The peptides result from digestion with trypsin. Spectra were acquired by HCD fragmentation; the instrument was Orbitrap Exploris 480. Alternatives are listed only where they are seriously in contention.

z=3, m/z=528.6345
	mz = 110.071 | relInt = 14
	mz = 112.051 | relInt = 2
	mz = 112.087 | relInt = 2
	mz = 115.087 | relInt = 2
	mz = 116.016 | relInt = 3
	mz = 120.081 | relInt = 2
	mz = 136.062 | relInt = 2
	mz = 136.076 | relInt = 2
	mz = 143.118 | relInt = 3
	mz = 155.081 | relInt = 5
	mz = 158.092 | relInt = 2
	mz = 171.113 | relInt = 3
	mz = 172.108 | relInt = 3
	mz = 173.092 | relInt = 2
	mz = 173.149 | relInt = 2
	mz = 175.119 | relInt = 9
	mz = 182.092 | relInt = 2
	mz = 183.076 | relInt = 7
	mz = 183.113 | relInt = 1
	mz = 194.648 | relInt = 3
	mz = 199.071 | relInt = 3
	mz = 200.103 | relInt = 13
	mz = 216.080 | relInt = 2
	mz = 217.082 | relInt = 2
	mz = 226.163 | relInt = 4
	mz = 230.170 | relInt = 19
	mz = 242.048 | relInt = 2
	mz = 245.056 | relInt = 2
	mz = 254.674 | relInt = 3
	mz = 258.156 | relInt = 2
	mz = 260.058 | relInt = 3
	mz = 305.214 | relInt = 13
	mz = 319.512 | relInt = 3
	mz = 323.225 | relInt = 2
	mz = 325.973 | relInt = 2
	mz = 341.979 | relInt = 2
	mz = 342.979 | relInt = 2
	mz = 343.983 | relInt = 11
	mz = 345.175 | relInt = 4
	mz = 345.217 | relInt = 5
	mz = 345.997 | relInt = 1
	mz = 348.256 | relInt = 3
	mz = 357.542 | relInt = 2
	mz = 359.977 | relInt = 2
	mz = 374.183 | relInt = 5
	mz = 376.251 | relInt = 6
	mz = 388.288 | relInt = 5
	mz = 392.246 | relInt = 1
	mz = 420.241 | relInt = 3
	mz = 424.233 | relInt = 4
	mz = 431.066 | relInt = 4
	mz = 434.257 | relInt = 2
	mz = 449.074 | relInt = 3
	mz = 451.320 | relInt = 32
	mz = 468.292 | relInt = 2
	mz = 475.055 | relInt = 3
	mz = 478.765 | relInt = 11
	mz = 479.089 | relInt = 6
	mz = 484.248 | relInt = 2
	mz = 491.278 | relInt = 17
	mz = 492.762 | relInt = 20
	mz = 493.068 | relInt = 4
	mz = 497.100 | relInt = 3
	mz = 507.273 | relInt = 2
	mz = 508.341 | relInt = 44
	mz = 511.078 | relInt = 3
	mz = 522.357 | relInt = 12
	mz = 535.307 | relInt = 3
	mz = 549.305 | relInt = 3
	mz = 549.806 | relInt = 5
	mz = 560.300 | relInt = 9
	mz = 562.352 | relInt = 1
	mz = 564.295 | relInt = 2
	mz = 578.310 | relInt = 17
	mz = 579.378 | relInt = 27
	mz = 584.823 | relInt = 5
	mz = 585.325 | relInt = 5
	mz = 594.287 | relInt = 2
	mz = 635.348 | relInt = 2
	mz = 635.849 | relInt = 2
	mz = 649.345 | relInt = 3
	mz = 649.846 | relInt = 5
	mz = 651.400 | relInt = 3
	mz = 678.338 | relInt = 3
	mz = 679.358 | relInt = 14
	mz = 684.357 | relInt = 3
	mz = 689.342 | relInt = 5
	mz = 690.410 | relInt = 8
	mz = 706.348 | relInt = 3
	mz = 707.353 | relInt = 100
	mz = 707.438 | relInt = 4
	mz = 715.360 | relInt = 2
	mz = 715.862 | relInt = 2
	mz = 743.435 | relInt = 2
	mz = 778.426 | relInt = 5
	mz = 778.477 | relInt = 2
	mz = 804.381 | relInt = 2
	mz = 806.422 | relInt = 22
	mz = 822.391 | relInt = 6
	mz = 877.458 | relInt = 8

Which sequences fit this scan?
[+304.2071]-ADSEVAQAGK[+304.2071] [99%]

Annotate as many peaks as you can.
451.320 = y1 +K[+304.2071], 226.163 = y1++, 508.341 = y2 +G, 254.674 = y2++, 579.378 = y3 +A, 707.438 = y4 +Q, 778.477 = y5 +A, 376.251 = b1 +[+304.2071]-A, 491.278 = b2 +D, 578.310 = b3 +S, 707.353 = b4 +E, 806.422 = b5 +V, 877.458 = b6 +A, 562.352 = y3-NH3, 690.410 = y4-NH3, 560.300 = b3-H2O, 689.342 = b4-H2O, 348.256 = a1, 679.358 = a4, 778.426 = a5, 143.118 = int. VA-CO, 171.113 = int. VA, 172.108 = int. AQ-CO, 199.071 = int. SE-H2O, 200.103 = int. AQ, 217.082 = int. SE, 305.214 = intact tag